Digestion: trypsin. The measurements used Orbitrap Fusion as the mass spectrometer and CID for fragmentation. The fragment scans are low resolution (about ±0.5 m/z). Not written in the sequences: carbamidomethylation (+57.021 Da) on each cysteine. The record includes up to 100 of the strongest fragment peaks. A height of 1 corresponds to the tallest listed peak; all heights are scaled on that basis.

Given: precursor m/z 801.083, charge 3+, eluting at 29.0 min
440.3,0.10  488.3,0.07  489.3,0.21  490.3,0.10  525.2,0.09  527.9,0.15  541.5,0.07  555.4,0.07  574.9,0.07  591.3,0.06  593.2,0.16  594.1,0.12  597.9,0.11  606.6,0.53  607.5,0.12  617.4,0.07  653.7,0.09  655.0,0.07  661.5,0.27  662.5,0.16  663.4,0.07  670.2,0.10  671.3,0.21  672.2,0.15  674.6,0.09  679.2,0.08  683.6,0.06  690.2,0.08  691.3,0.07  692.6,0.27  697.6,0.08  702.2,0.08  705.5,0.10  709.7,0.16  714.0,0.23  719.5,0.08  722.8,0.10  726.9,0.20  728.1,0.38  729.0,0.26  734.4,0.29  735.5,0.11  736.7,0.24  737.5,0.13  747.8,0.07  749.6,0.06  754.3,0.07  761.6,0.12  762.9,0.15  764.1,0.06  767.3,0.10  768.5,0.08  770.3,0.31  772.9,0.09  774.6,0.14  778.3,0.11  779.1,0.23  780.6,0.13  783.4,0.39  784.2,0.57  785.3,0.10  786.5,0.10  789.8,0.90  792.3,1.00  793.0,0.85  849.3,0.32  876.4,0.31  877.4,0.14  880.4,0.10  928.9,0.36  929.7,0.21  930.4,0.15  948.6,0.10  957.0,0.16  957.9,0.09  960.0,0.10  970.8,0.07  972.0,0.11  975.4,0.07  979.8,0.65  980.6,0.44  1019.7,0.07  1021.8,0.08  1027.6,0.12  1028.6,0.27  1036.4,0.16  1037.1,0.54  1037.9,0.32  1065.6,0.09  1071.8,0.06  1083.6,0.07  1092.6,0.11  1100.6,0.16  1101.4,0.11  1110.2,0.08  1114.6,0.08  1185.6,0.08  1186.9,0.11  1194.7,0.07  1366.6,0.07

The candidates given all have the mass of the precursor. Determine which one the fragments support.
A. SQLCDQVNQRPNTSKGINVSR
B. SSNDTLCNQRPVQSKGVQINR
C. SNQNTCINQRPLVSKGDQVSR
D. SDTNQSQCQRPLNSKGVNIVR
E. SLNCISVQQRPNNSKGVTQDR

Chosen: C (SNQNTCINQRPLVSKGDQVSR). Ion types: b and y; matched: 5 for A, 3 for B, 19 for C, 3 for D and 4 for E.

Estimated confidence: 0.99
Peak identities: 488.3 = y9^2, 489.3 = y4, 653.7 = y17^3, 661.5 = y6, 714.0 = b12^2, 734.4 = y19^3, 792.3 = y14^2, 849.3 = y15^2, 876.4 = y8, 877.4 = y8+i, 928.9 = y16^2, 970.8 = y17-H2O^2, 979.8 = y17^2, 1071.8 = y10-NH3, 1100.6 = y19^2, 1185.6 = y11